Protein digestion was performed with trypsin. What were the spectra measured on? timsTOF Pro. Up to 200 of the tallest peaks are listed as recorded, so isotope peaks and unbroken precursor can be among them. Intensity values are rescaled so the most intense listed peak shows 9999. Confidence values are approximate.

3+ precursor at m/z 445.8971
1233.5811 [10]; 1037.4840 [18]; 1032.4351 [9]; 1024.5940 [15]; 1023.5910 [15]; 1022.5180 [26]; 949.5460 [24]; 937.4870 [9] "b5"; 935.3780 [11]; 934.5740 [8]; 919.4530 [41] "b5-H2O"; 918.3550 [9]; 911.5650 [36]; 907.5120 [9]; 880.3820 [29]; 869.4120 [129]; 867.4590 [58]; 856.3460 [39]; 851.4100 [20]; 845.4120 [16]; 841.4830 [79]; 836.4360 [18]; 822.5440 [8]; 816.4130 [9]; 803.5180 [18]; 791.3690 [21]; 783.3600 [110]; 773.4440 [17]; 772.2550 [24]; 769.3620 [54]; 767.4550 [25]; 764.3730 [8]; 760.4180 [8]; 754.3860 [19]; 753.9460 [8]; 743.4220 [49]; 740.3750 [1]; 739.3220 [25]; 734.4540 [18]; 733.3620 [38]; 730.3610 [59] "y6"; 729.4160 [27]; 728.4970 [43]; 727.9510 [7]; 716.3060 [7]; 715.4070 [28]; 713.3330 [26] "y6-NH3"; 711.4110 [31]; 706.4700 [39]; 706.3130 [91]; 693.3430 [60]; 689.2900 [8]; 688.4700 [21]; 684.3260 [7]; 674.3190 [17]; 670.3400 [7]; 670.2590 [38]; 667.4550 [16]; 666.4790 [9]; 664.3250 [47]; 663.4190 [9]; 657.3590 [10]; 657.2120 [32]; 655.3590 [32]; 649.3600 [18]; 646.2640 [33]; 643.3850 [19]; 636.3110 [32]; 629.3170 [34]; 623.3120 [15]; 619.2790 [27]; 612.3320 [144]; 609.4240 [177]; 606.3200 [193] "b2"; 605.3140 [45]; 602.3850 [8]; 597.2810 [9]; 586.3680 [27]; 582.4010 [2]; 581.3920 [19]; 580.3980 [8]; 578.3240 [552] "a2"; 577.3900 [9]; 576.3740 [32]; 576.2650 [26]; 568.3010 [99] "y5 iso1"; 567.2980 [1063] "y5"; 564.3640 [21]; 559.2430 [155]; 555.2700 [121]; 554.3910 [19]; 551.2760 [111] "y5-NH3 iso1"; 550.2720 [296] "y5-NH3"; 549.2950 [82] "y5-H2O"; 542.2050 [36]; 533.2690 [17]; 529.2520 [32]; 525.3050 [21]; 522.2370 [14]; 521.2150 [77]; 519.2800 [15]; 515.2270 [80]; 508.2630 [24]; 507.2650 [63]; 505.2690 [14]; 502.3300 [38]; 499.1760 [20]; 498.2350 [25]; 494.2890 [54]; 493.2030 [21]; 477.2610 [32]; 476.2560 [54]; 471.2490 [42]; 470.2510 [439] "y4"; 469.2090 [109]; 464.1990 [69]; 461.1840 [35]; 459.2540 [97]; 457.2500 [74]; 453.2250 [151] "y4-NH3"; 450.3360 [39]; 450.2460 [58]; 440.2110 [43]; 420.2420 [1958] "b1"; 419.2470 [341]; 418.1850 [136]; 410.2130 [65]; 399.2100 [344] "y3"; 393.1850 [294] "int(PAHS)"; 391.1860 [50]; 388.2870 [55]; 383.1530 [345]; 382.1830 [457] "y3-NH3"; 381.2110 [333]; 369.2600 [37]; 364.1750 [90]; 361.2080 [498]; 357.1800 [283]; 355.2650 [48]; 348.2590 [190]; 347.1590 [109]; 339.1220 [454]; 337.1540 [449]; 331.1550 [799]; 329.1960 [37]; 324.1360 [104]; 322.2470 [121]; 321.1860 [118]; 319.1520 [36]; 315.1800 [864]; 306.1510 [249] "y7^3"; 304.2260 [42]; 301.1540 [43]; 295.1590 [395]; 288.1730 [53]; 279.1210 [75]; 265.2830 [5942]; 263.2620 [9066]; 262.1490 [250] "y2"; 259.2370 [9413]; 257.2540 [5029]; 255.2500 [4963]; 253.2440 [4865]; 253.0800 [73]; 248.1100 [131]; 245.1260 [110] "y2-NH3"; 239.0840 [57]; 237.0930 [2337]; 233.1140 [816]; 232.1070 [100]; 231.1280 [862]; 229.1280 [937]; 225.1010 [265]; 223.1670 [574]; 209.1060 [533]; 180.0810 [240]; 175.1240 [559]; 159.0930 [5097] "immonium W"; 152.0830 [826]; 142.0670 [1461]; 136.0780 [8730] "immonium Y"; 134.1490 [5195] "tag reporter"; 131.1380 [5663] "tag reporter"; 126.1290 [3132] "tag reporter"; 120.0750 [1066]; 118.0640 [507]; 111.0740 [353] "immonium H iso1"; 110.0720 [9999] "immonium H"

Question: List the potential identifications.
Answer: [+304.2071]-DWYPAHSR
Est. probability: 99%